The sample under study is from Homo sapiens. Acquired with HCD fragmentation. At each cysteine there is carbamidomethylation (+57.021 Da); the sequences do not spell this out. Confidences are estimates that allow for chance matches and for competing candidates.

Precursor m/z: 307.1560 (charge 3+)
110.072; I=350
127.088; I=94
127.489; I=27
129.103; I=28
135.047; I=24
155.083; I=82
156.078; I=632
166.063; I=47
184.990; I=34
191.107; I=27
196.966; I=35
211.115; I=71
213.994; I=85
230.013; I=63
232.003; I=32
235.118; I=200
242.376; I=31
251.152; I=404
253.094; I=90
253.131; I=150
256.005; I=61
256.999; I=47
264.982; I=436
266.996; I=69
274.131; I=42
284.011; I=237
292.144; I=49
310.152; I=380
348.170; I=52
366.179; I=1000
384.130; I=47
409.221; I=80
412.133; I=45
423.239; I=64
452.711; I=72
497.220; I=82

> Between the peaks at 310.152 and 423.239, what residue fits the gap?
The two peaks differ by 113.087; this matches leucine or isoleucine (L/I), residue mass 113.084.

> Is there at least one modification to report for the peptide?
No, none to report.

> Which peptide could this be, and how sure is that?
LHDMLGPH - 99%

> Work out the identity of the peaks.
* 366.18 = b3
* 156.08 = y1
* 251.15 = b2
* 310.15 = y3
* 110.07 = imm H
* 235.12 = y2-H2O
* 253.13 = y2
* 127.09 = internal GP-CO
* 253.09 = internal HD
* 155.08 = internal GP
* 497.22 = b4
* 423.24 = y4
* 348.17 = b3-H2O
* 292.14 = y3-H2O

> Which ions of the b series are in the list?
b2, b3 and b4.

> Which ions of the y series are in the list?
y1, y2, y3 and y4.